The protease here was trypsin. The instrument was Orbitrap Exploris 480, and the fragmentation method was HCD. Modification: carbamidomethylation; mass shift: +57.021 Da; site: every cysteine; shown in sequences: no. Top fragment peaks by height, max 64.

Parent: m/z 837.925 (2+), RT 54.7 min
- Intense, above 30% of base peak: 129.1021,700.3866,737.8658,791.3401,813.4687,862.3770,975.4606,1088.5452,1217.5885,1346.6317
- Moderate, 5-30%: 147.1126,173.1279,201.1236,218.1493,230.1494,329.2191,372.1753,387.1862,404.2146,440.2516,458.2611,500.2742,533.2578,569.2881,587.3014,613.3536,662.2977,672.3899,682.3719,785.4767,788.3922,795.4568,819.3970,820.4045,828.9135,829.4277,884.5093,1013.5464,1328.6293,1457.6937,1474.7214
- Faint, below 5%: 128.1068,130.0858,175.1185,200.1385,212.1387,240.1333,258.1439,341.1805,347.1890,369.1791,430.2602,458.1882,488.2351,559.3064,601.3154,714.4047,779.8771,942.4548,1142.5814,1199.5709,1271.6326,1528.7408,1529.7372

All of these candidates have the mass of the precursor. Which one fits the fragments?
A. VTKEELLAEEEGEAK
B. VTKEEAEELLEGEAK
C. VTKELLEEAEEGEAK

Choice A, VTKEELLAEEEGEAK.

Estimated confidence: secure, 99%
Fragment ions: y1-H2O 129.1021, y1-NH3 130.0858, y1 147.1126, a2 173.1279, y2-H2O 200.1385, b2 201.1236, internal-TK-H2O 212.1387, y2 218.1493, internal-TK 230.1494, internal-KE-H2O 240.1333, internal-KE 258.1439, b3 329.2191, y3 347.1890, internal-EEL 372.1753, y4-NH3 387.1862, y4 404.2146, b4-H2O 440.2516, b4 458.2611, y9++ 488.2351, internal-KEEL 500.2742, y5 533.2578, a5 559.3064, b5-H2O 569.2881, b5 587.3014, y6 662.2977, a6 672.3899, b6-H2O 682.3719, b6 700.3866, y13++ 737.8658, y14-NH3++ 779.8771, a7 785.4767, y14++ 788.3922, y7 791.3401, b7-H2O 795.4568, b7 813.4687, precursor-H2O++ 828.9135, y8 862.3770, b8 884.5093, y9 975.4606, b9 1013.5464, y10 1088.5452, b10 1142.5814, y11-H2O 1199.5709, y11 1217.5885, b11 1271.6326, y12-H2O 1328.6293, y12 1346.6317, b13 1457.6937, y13 1474.7214, b14 1528.7408, b14 iso1 1529.7372